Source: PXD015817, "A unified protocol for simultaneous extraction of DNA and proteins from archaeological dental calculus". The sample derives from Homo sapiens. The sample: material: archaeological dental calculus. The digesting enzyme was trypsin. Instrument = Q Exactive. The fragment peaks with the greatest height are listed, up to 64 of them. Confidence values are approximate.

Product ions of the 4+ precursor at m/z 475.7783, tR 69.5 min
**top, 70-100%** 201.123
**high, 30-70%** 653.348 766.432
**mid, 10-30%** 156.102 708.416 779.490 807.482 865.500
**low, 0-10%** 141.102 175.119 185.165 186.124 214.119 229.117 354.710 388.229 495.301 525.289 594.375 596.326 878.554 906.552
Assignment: DIPQRLVNVVLGAHNVR
Posterior probability: 0.99
Not ruled out: n/a
Modified residues: none
Chemical formula: C83H142N28O23
Calculated monoisotopic mass: 1899.0803 Da
Mass error: +2.0 ppm
Share of listed intensity explained: 79%
Cleavages seen: 8 of 16
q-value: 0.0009
Source protein: Myeloblastin (PRTN3, P24158)
Position in protein: 75-91
Observed mass: 1899.084 Da
Order not shown by the fragments: D1-I2, P3-V9, N15-V16
Matched peaks:
- a2, 201.12
- y6, 653.35
- y7, 766.43
- internal-PQRLVN, 708.42
- y8, 865.50
- y4, 525.29
- y3, 388.23
- y5, 596.33
- y1, 175.12
- internal-PQRLV, 594.38
- internal-IPQR, 495.30
- internal-VN, 214.12
- b2, 229.12
- internal-VN-CO, 186.12